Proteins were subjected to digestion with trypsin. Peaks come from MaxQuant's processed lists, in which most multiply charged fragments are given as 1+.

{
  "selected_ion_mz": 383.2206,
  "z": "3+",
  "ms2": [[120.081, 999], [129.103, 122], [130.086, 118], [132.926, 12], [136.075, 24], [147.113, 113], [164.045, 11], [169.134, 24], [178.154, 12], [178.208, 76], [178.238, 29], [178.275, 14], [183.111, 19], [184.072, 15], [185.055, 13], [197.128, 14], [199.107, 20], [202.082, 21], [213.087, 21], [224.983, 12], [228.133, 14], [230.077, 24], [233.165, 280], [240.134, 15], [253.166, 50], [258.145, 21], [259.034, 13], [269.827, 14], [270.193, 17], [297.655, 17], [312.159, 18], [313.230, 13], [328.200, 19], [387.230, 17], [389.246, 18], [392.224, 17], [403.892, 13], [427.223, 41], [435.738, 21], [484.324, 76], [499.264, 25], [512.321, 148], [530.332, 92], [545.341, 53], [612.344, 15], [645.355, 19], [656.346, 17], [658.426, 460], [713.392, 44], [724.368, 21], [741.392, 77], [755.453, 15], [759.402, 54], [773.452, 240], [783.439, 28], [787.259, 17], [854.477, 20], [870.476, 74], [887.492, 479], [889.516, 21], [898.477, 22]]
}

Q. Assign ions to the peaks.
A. 147.113 is y1, 545.341 is y4, 658.426 is y5, 773.452 is y6, 387.230 is y6++, 887.492 is y7, 129.103 is y1-H2O, 130.086 is y1-NH3, 258.145 is y2-H2O, 870.476 is y7-NH3, 435.738 is y7-NH3++, 233.165 is a2, 202.082 is internal-ND-CO, 228.133 is internal-IN, 230.077 is internal-ND, 270.193 is internal-LR, 499.264 is internal-NDLR, 512.321 is internal-LRLE, 120.081 is imm F

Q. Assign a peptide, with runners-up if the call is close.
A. FINDLRLEK, high

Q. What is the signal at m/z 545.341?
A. That's y4 at m/z 545.341, in other words the last 4 residues (RLEK), charge 1+.

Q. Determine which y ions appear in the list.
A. y1, y4, y5, y6 and y7.